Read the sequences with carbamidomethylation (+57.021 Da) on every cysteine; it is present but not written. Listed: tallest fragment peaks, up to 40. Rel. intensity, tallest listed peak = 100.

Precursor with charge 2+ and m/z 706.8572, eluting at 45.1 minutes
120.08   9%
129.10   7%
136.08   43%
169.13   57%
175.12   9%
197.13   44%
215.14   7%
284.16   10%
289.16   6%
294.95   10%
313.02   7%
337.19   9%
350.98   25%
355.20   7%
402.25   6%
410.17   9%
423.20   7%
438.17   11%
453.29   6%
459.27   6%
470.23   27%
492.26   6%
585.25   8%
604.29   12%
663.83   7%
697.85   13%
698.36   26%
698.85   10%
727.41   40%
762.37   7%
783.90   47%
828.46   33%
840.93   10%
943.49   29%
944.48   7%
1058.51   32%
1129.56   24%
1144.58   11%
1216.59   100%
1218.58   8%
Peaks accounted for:
- 169.13: a2+
- 175.12: y1+
- 197.13: b2+
- 284.16: b3+
- 289.16: y2+
- 337.19: b4-H2O+
- 355.20: b4+
- 402.25: y3+
- 470.23: b5+
- 585.25: b6+
- 697.85: parent-H2O++
- 727.41: y6+
- 828.46: y7+
- 943.49: y8+
- 1058.51: y9+
- 1129.56: y10+
- 1216.59: y11+
First choice: PVSADDTPEVLNR [99%]
Error: +3.9 ppm; Intensity explained: 61%; From protein: Phosphatidate cytidylyltransferase 2 (CDS2, O95674); Order taken from the database: P1-V2, P8-V10

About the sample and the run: Origin (species): Homo sapiens. Fragmentation used: HCD.